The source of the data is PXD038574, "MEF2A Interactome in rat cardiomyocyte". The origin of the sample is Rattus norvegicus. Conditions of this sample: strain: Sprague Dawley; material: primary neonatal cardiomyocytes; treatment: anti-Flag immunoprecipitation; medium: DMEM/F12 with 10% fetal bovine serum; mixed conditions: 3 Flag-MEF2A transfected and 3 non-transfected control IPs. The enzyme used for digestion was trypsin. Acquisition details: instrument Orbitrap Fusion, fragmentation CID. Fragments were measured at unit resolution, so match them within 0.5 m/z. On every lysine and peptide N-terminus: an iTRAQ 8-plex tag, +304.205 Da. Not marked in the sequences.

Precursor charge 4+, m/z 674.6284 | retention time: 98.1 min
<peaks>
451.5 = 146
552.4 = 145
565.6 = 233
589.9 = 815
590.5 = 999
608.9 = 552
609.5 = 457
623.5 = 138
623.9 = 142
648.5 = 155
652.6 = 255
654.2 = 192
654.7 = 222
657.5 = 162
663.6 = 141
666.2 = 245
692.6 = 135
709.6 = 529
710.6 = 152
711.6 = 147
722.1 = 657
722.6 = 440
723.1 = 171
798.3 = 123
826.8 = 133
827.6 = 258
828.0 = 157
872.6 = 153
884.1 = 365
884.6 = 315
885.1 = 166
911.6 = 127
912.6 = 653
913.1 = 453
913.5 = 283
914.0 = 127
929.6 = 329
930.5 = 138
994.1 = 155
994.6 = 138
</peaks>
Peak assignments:
ion	m/z
y(1)	451.5
y(2)	565.6
y(3)	652.6
y(4)	709.6
y(5)	872.6
y(6)	929.6
b(6)++	648.5
b(7)++	722.1
b(9)++	827.6
b(10)++	884.1
b(11)++	912.6
b(12)++	994.1
y(6)-H2O	911.6
y(4) M+1	710.6
y(6) M+1	930.5
Candidate: FKGQILM[+15.9949]PNIGYGSNK
Conf.: very strong
Also possible: n/a
Elemental formula: C101[13C]21H199N30[15N]3O32S
Calculated mass: 2694.5295 Da
Error: -16.7 ppm
Bonds covered: 9 of 15
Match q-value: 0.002
Precursor neutral mass: 2694.484 Da